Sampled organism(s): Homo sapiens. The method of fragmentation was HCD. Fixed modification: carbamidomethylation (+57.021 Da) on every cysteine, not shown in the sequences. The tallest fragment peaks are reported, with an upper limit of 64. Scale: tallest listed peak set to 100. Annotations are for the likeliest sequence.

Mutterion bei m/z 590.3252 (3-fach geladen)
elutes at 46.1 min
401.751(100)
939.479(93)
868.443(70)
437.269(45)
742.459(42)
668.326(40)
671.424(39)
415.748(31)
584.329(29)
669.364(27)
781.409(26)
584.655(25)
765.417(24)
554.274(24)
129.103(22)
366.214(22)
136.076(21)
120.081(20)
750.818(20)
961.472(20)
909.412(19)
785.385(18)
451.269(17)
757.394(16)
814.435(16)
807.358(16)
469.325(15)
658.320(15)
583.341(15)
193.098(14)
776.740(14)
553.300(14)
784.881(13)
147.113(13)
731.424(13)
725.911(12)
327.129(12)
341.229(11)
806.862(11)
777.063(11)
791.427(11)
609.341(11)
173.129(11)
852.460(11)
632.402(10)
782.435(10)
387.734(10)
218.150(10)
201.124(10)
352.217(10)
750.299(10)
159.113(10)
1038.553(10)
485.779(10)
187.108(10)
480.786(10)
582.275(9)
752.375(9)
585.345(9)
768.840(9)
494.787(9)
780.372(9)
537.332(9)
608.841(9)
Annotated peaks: 120.081 -> immonium F, 129.103 -> y1-H2O, 136.076 -> immonium Y, 147.113 -> y1, 201.124 -> y2-NH3, 218.150 -> y2, 341.229 -> b3, 366.214 -> b6++, 415.748 -> b7++, 451.269 -> b8++, 469.325 -> b4, 485.779 -> b9-H2O++, 494.787 -> b9++, 553.300 -> y5, 584.329 -> prec-H2O+++, 584.655 -> prec-NH3+++, 608.841 -> b11++, 609.341 -> b11++ M+1, 668.326 -> y6, 731.424 -> b6, 781.409 -> y7, 868.443 -> y8, 939.479 -> y9, 1038.553 -> y10
Top hit: RALKDFVASIDATYAK (99%)
Modifications: none; Formula: C80H129N21O24; Calculated monoisotopic mass: 1767.9519 Da; Error: +1.0 ppm; From protein: DNA replication licensing factor MCM3 (MCM3, P25205); Residues: 78-93; Order not shown by the fragments: R1-L3, D5-F6, A12-Y14